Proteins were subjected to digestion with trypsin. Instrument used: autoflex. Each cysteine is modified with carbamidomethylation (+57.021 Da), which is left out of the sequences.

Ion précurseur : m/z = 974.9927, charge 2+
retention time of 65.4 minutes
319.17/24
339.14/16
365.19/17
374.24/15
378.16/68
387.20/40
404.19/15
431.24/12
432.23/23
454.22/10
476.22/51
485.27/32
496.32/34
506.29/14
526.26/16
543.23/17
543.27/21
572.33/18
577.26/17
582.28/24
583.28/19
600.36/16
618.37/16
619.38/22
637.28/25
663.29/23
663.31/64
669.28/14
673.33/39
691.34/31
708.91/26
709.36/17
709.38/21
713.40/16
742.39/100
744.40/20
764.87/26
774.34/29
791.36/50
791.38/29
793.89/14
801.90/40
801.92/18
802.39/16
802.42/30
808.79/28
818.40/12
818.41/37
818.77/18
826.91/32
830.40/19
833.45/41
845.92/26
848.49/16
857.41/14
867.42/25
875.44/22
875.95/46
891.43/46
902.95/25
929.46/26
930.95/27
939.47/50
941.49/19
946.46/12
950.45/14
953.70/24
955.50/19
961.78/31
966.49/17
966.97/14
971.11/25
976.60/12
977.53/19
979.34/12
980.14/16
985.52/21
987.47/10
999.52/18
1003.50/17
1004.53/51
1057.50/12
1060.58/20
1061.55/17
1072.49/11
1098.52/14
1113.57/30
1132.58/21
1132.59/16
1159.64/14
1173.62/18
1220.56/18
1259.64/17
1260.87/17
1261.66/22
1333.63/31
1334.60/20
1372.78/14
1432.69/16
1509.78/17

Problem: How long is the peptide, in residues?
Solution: 16 residues.

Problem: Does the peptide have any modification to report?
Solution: None.

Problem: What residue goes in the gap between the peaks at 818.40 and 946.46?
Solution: The gap comes to 128.06. The residue that fits is glutamine (Q), residue mass 128.06.

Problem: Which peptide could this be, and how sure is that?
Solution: AQFETLQQLVQHYSEK
Posterior probability: 0.99

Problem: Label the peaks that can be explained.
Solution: a3 = 319.17, VQH internal = 365.19, FET internal = 378.16, b4 = 476.22, y4 = 526.26, b5 = 577.26, y5 = 663.31, b6-NH3 = 673.33, y6-NH3 = 774.34, y6 = 791.36, b13(2+) = 793.89, y13(2+) = 801.90, b7 = 818.40, y14(2+) = 875.44, y15-NH3(2+) = 930.95, y15(2+) = 939.47, b8 = 946.46, p-NH3(2+) = 966.49, y8-H2O = 985.52, y8 = 1003.50, y9-H2O = 1113.57, y10 = 1259.64